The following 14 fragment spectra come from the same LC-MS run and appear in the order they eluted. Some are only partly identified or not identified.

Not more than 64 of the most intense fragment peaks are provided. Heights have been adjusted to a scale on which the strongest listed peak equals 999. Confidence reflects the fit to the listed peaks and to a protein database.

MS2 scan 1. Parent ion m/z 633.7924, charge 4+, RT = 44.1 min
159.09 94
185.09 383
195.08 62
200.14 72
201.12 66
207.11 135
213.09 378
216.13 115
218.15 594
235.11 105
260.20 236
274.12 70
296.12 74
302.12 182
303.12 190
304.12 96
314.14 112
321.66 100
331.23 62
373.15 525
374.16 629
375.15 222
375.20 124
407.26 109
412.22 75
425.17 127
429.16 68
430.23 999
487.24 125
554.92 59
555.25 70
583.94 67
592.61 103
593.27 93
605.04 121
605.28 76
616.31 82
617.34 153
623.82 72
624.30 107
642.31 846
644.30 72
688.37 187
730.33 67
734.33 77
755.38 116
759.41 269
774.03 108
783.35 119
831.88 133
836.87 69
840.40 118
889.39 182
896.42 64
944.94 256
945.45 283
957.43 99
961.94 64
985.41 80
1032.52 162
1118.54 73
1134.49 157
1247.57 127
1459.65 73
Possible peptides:
- DPTDSKPEDWDKPEHIPDPDAK (near certain, 99%)
Theoretical neutral mass: 2531.1452 Da | Backbone bonds with an ion: 14 of 21 | Protein: Calreticulin (CALR, P27797) | Order taken from the database: S5-K6, W10-D11, P13-H15, P17-D18, P19-D20, A21-K22
Fragment ions: 218.15 = y2+; 430.23 = y4+; 642.31 = y6+; 321.66 = y6++; 755.38 = y7+; 1118.54 = y10+; 623.82 = y11++; 831.88 = y14++; 554.92 = y14+++; 896.42 = y15++; 944.94 = y16++; 774.03 = y20+++; 605.04 = y21++++; 213.09 = b2+; 314.14 = b3+; 429.16 = b4+; 644.30 = b6+; 985.41 = b9+; 889.39 = b15++; 593.27 = b15+++; 200.14 = y2-H2O+; 201.12 = y2-NH3+; 412.22 = y4-H2O+; 624.30 = y6-H2O+; 195.08 = b2-H2O+; 296.12 = b3-H2O+; 185.09 = a2+; 216.13 = internal SK; 304.12 = internal TDS; 425.17 = internal PDPD; 159.09 = imm. W; 555.25 = y14+++ isotope

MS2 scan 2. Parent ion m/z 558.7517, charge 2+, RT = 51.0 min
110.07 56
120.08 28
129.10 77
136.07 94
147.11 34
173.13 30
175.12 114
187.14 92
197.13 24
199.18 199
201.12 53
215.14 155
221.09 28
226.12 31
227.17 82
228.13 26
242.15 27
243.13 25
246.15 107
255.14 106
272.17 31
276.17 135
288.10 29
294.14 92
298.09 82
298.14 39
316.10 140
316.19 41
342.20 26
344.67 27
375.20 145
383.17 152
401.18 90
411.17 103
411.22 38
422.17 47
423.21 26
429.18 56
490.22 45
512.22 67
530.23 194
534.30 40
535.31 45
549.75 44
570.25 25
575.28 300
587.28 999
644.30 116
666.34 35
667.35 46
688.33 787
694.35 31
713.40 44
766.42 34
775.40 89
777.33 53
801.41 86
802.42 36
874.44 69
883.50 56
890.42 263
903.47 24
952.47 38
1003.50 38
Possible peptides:
- C[Pyro-carbamidomethyl]ATITPDEAR (likely, 70%)
Fragment ions: 175.12 = y1+; 246.15 = y2+; 375.20 = y3+; 490.22 = y4+; 587.28 = y5+; 294.14 = y5++; 688.33 = y6+; 344.67 = y6++; 801.41 = y7+; 316.10 = b3+; 429.18 = b4+; 530.23 = b5+; 570.25 = y5-NH3+; 411.17 = b4-H2O+; 512.22 = b5-H2O+; 288.10 = a3+; 401.18 = a4+; 187.14 = internal TI-CO; 197.13 = internal TI-H2O; 215.14 = internal TI; 316.19 = internal TIT

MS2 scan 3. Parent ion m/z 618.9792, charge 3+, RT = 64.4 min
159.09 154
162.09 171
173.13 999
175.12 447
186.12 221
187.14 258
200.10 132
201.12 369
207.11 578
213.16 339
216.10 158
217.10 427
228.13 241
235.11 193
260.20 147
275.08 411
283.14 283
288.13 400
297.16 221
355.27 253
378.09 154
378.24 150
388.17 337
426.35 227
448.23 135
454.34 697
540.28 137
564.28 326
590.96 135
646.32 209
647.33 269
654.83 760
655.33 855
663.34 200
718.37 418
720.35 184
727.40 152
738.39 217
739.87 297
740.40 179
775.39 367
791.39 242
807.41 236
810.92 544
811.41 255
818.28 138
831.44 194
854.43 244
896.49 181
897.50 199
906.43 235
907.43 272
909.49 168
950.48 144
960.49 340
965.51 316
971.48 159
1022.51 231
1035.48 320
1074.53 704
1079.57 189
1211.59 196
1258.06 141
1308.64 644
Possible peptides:
- FSAAGLPHNEIAAQIC[Carbamidomethyl]R (near certain, 99%)
Theoretical neutral mass: 1853.9207 Da | Backbone bonds with an ion: 13 of 16 | Order taken from the database: G5-L6, A13-Q14, I15-C16
Fragment ions: 175.12 = y1+; 448.23 = y3+; 647.33 = y5+; 718.37 = y6+; 831.44 = y7+; 960.49 = y8+; 1074.53 = y9+; 1211.59 = y10+; 1308.64 = y11+; 654.83 = y11++; 739.87 = y13++; 775.39 = y14++; 810.92 = y15++; 854.43 = y16++; 646.32 = y11-NH3++; 217.10 = b2-H2O+; 288.13 = b3-H2O+; 207.11 = a2+; 200.10 = internal AAG; 655.33 = y11++ isotope

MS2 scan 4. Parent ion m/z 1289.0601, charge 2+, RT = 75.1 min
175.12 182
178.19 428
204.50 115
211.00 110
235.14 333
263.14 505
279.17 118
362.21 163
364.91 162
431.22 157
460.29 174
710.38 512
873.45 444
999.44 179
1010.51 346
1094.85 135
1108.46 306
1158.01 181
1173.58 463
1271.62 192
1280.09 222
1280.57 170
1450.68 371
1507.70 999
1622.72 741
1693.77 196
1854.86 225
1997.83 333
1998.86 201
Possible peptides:
- YVVSMGSC[Carbamidomethyl]AN[Deamidated]GGGYYHYSYSVVR (near certain, 99%)
Theoretical neutral mass: 2576.1100 Da | Backbone bonds with an ion: 13 of 22 | Protein: NADH dehydrogenase [ubiquinone] iron-sulfur protein 7, mitochondrial (NDUFS7, O75251) | Order taken from the database: Y1-V2, S4-M5, G6-C8, G12-Y14, S18-Y19, S20-V22
Fragment ions: 175.12 = y1+; 460.29 = y4+; 710.38 = y6+; 873.45 = y7+; 1010.51 = y8+; 1173.58 = y9+; 1450.68 = y12+; 1507.70 = y13+; 1622.72 = y14+; 1693.77 = y15+; 1997.83 = y18+; 999.44 = y18++; 1108.46 = y20++; 1158.01 = y21++; 263.14 = b2+; 362.21 = b3+; 431.22 = b4-H2O+; 235.14 = a2+; 1280.57 = prec-NH3++

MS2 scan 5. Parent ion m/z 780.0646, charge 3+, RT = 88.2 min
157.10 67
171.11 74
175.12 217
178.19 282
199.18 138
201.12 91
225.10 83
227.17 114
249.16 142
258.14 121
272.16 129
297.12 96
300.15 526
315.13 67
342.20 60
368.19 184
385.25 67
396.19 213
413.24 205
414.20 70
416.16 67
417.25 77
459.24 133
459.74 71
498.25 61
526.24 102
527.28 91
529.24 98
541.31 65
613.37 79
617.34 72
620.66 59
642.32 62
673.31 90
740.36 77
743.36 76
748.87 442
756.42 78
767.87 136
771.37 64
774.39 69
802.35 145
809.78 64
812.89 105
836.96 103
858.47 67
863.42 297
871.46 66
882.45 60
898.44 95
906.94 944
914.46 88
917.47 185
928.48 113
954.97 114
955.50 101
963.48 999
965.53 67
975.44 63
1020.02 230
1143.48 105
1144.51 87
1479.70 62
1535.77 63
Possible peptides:
- ADLLLSTQPGREEGS[Formyl]PLELER (very likely, 90%)
Theoretical neutral mass: 2337.1812 Da | Backbone bonds with an ion: 10 of 20 | Protein: Amino acid transporter heavy chain SLC3A2 (SLC3A2, P08195) | Order taken from the database: A1-L3, P9-E13, G14-S15, P16-E18, L19-E20
Fragment ions: 175.12 = y1+; 417.25 = y3+; 756.42 = y6+; 928.48 = y8+; 748.87 = y13++; 812.89 = y14++; 863.42 = y15++; 906.94 = y16++; 963.48 = y17++; 1020.02 = y18++; 300.15 = b3+; 413.24 = b4+; 1479.70 = y13-NH3+; 740.36 = y13-NH3++; 954.97 = y17-NH3++; 272.16 = a3+; 385.25 = a4+; 774.39 = prec-NH3+++; 199.18 = internal LL-CO; 201.12 = internal LS; 227.17 = internal LL; 342.20 = internal DLL; 414.20 = internal STQP

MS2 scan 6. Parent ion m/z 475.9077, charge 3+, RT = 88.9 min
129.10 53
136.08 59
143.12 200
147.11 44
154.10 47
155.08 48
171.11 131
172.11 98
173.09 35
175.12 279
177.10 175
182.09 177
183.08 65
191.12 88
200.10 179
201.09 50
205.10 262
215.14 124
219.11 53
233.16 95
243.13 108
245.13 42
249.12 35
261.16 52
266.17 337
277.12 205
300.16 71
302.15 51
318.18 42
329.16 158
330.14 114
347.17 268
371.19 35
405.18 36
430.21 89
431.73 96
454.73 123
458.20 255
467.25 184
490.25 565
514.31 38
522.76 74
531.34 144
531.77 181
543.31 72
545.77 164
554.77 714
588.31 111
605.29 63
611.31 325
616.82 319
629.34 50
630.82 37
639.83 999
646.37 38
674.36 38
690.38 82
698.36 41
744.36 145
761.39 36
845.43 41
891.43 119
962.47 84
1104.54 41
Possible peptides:
- FGLEAFS[Formyl]DSLRR (very likely, 90%)
Theoretical neutral mass: 1424.7048 Da | Backbone bonds with an ion: 9 of 11 | Protein: Retinol dehydrogenase 5 (RDH5, Q92781) | Order taken from the database: S9-R11
Fragment ions: 175.12 = y1+; 531.34 = y4+; 266.17 = y4++; 646.37 = y5+; 761.39 = y6+; 454.73 = y7++; 490.25 = y8++; 554.77 = y9++; 611.31 = y10++; 639.83 = y11++; 205.10 = b2+; 318.18 = b3+; 514.31 = y4-NH3+; 629.34 = y5-NH3+; 744.36 = y6-NH3+; 891.43 = y7-NH3+; 962.47 = y8-NH3+; 545.77 = y9-H2O++; 630.82 = y11-H2O++; 177.10 = a2+; 143.12 = internal GL-CO; 171.11 = internal GL; 173.09 = internal EA-CO; 183.08 = internal EA-H2O; 191.12 = internal AF-CO; 201.09 = internal EA; 215.14 = internal LE-CO; 219.11 = internal AF; 243.13 = internal LE; 300.16 = internal GLE; 371.19 = internal GLEA

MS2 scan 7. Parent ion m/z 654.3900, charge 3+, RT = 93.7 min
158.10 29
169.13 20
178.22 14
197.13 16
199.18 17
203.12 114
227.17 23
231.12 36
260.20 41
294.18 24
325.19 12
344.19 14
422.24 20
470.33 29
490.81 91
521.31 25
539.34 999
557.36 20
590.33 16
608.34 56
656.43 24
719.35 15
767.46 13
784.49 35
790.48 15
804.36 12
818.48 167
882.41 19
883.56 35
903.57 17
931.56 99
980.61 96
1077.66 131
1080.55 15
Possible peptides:
- KPLHLISSSDKPGLDLLK (long shot, 30%)
Fragment ions: 260.20 = y2+; 883.56 = y8+

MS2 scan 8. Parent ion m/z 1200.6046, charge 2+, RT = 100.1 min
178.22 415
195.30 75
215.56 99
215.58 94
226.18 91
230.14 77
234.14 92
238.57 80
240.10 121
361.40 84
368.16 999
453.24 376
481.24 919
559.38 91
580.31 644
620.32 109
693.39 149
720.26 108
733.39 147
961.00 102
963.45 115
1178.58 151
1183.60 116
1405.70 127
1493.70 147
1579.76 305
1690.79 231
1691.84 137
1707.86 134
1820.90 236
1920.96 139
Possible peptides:
- [Glu->pyro-Glu]-EQQIVIQSSGGLSKDDIENMVK (likely, 75%)
Fragment ions: 620.32 = y5+; 733.39 = y6+; 963.45 = y8+; 1178.58 = y10+; 1405.70 = y13+; 1579.76 = y15+; 1820.90 = y17+; 240.10 = b2+; 368.16 = b3+; 481.24 = b4+; 580.31 = b5+; 693.39 = b6+; 1690.79 = y16-NH3+; 453.24 = a4+

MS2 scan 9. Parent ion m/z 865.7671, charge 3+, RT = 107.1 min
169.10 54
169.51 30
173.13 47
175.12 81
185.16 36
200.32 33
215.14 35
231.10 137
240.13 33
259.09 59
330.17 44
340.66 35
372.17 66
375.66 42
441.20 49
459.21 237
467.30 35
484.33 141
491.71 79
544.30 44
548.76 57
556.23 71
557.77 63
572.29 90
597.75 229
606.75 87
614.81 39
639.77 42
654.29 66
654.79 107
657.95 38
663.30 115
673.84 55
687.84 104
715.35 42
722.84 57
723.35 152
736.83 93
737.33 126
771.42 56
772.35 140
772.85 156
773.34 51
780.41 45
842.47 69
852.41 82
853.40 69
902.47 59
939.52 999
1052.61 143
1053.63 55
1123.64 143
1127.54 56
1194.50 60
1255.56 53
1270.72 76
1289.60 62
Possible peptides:
- RRGSSGS[Phospho]VDETLFALPAASEPVIR (toss-up, 45%)
- RRGS[Phospho]SGSVDETLFALPAASEPVIR (long shot, 20%)
- RRGSS[Phospho]GSVDETLFALPAASEPVIR (long shot, 20%)
Same sequence; the site is what is uncertain.
Protein: Reticulon-4 (RTN4, Q9NQC3)
Fragment ions for the leading candidate: 175.12 = y1+; 484.33 = y4+; 842.47 = y8+; 939.52 = y9+; 1052.61 = y10+; 1123.64 = y11+; 1270.72 = y12+; 544.30 = b5+; 491.71 = b9++; 556.23 = b10++; 606.75 = b11++; 663.30 = b12++; 736.83 = b13++; 772.35 = b14++; 467.30 = y4-NH3+; 375.66 = b7-H2O++; 1194.50 = b11-H2O+; 557.77 = b11-H3PO4++; 597.75 = b11-H2O++; 654.29 = b12-H2O++; 654.79 = b12-NH3++; 687.84 = b13-H3PO4++; 723.35 = b14-H3PO4++; 169.10 = internal PA; 215.14 = internal TL; 231.10 = internal ET; 240.13 = internal PAA; 459.21 = internal DETL; 737.33 = b13++ isotope; 772.85 = b14++ isotope

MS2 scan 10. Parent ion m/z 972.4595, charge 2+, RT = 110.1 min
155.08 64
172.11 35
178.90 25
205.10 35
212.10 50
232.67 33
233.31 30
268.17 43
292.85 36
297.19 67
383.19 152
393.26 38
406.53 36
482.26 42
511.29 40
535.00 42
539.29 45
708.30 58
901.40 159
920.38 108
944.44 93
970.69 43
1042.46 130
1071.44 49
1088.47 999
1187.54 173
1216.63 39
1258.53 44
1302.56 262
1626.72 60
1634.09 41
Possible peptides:
- GFIGPGIDVPAPDMS[Formyl]TGER (long shot, 25%)
- GFIGPGIDVPAPDMST[Formyl]GER (long shot, 10%)
Same sequence; the site is what is uncertain.
Fragment ions for the leading candidate: 708.30 = y6+; 920.38 = y8+; 1088.47 = y10+; 1187.54 = y11+; 1302.56 = y12+; 1626.72 = y16+; 205.10 = b2+; 1071.44 = y10-NH3+; 155.08 = internal GP; 212.10 = internal GPG; 268.17 = internal IGP; 383.19 = internal PGID; 482.26 = internal PGIDV

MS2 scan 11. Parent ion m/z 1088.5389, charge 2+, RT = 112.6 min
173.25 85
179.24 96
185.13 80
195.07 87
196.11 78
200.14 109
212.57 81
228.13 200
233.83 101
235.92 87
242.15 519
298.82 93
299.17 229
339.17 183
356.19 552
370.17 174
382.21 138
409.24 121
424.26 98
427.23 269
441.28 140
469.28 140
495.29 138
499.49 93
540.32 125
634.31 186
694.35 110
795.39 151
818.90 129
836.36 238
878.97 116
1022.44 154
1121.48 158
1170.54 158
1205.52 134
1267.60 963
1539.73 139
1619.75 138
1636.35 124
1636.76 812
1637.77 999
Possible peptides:
- LQNLAPGTNPPFMTFDGEVK (very likely, 90%)
Theoretical neutral mass: 2175.0670 Da | Backbone bonds with an ion: 9 of 19 | Protein: Chloride intracellular channel protein 6 (CLIC6, Q96NY7) | Order taken from the database: L1-Q2, G7-N9, P11-M13, F15-K20
Fragment ions: 694.35 = y6+; 795.39 = y7+; 1170.54 = y10+; 1267.60 = y11+; 634.31 = y11++; 1539.73 = y14+; 1636.76 = y15+; 818.90 = y15++; 242.15 = b2+; 356.19 = b3+; 469.28 = b4+; 540.32 = b5+; 1619.75 = y15-NH3+; 339.17 = b3-NH3+; 441.28 = a4+; 185.13 = internal LA; 200.14 = internal NL-CO; 228.13 = internal NL; 299.17 = internal NLA; 370.17 = internal PGTN; 427.23 = internal QNLA; 1637.77 = y15+ isotope

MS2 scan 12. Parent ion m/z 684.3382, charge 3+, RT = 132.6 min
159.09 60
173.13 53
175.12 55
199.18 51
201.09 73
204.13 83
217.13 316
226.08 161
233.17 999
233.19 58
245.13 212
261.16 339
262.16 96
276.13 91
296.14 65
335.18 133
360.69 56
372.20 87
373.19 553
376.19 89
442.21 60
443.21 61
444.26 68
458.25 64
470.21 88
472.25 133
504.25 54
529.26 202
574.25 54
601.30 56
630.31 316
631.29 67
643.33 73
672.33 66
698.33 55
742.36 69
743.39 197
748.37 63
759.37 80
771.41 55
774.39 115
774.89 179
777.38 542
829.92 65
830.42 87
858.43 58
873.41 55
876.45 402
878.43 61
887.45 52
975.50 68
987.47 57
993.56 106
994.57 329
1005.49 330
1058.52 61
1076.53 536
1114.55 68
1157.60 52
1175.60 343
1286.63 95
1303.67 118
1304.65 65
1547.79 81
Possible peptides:
- FLS[Formyl]QPFQVAEVFTGHMGK (very likely, 85%)
Theoretical neutral mass: 2049.9982 Da | Backbone bonds with an ion: 15 of 17 | Protein: ATP synthase F(1) complex subunit beta, mitochondrial (ATP5F1B, P06576) | Order taken from the database: F1-L2, G17-K18
Fragment ions: 204.13 = y2+; 335.18 = y3+; 472.25 = y4+; 529.26 = y5+; 630.31 = y6+; 777.38 = y7+; 876.45 = y8+; 1005.49 = y9+; 1076.53 = y10+; 1175.60 = y11+; 1303.67 = y12+; 1547.79 = y14+; 774.39 = y14++; 261.16 = b2+; 376.19 = b3+; 504.25 = b4+; 601.30 = b5+; 748.37 = b6+; 975.50 = b8+; 759.37 = y7-H2O+; 987.47 = y9-H2O+; 1058.52 = y10-H2O+; 1157.60 = y11-H2O+; 1286.63 = y12-NH3+; 643.33 = y12-H2O++; 829.92 = y15-NH3++; 858.43 = b7-H2O+; 233.17 = a2+; 201.09 = internal AE; 217.13 = internal PF-CO; 245.13 = internal PF; 276.13 = internal FQ; 296.14 = internal TGH; 373.19 = internal QPF; 443.21 = internal FTGH; 774.89 = y14++ isotope; 830.42 = y15-NH3++ isotope

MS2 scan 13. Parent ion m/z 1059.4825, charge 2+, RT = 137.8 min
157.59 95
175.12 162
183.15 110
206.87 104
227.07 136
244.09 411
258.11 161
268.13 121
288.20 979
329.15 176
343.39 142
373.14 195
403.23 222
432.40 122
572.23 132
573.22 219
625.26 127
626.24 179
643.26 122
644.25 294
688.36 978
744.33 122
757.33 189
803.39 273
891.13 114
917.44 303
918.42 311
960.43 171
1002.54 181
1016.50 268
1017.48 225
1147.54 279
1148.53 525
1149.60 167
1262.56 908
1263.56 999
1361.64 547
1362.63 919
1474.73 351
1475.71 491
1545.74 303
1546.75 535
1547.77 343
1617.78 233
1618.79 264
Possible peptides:
- DQQEAALVDMVN[Deamidated]DGVEDLR (toss-up, 60%)
- DQQ[Deamidated]EAALVDMVNDGVEDLR (long shot, 35%)
Same sequence; the site is what is uncertain.
Protein: Glutathione S-transferase P (GSTP1, P09211)
Fragment ions for the leading candidate: 175.12 = y1+; 288.20 = y2+; 403.23 = y3+; 688.36 = y6+; 803.39 = y7+; 918.42 = y8+; 1017.48 = y9+; 1148.53 = y10+; 1263.56 = y11+; 1362.63 = y12+; 1475.71 = y13+; 1546.75 = y14+; 1617.78 = y15+; 244.09 = b2+; 572.23 = b5+; 643.26 = b6+; 227.07 = b2-NH3+; 625.26 = b6-H2O+; 626.24 = b6-NH3+; 258.11 = internal QE; 329.15 = internal QEA; 1618.79 = y15+ isotope

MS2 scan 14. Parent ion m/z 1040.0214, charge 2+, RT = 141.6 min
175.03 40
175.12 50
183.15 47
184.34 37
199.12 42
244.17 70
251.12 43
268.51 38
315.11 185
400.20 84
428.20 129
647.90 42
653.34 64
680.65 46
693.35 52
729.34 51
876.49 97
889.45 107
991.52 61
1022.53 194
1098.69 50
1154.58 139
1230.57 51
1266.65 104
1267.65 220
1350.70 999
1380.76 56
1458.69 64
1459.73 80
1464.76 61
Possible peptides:
- LGMPGC[Carbamidomethyl]LPVYDALAGEFIR (very likely, 90%)
Theoretical neutral mass: 2078.0329 Da | Backbone bonds with an ion: 6 of 18 | Protein: Endoplasmic reticulum resident protein 29 (ERP29, P30040) | Order taken from the database: L1-M3, P4-L7, P8-V9, A12-I18
Fragment ions: 175.12 = y1+; 876.49 = y8+; 991.52 = y9+; 1154.58 = y10+; 1350.70 = y12+; 889.45 = y16++; 729.34 = b7+; 315.11 = internal PGC[Carbamidomethyl]; 428.20 = internal PGC[Carbamidomethyl]L

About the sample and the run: Species: Homo sapiens. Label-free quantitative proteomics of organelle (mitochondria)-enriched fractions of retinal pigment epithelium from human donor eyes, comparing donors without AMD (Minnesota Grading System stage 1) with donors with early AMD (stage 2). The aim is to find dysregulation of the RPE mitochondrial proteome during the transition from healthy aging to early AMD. Sample conditions: material: retinal pigment epithelium, organelle-enriched fraction; clinical group: no AMD (Minnesota Grading System stage 1). The protease used was trypsin. The peptides were measured on Orbitrap Fusion Lumos.